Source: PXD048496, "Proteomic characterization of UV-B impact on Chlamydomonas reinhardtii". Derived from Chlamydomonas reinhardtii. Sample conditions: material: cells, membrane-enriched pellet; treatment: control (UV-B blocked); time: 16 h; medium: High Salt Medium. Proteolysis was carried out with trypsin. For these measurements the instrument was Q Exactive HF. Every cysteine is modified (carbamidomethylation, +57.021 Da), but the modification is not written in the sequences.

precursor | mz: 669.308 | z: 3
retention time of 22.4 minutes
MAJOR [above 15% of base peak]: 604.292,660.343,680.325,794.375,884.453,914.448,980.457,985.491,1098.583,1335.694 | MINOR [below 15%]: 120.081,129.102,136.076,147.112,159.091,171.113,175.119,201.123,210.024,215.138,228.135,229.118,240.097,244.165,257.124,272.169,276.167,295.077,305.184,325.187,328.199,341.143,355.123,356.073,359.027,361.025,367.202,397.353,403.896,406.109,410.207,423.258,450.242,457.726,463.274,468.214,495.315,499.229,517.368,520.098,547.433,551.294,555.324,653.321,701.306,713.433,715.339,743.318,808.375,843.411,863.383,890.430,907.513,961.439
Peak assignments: y1 +K = 147.112, y3 +GT = 305.184, y5 +HL = 555.324, y7 +QC = 843.411, y8 +A = 914.448, y8^2 = 457.726, y9 +A = 985.491, y10 +L = 1098.583, y1-H2O = 129.102, y4-NH3^2 = 201.123, b2-H2O = 240.097, b3-H2O = 355.123, b4-H2O = 468.214
Ranking:
#1 EQDIQM[Oxidation]M[Oxidation]LAAQCHLGTK	highly likely, 90%
Modifications: oxidation on M6 and oxidation on M7; Molecular formula: C81H136N24O29S3; Calculated monoisotopic mass: 2004.9067 Da; Bonds covered: 7 of 16; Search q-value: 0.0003; Protein: Small ribosomal subunit protein uS2 (CHLREDRAFT_126059, A8IB25); Organism: Chlamydomonas reinhardtii; Precursor neutral mass: 2004.902 Da; Order not fixed by the main ion series: E1-M7, Q11-C12, H13-L14, G15-T16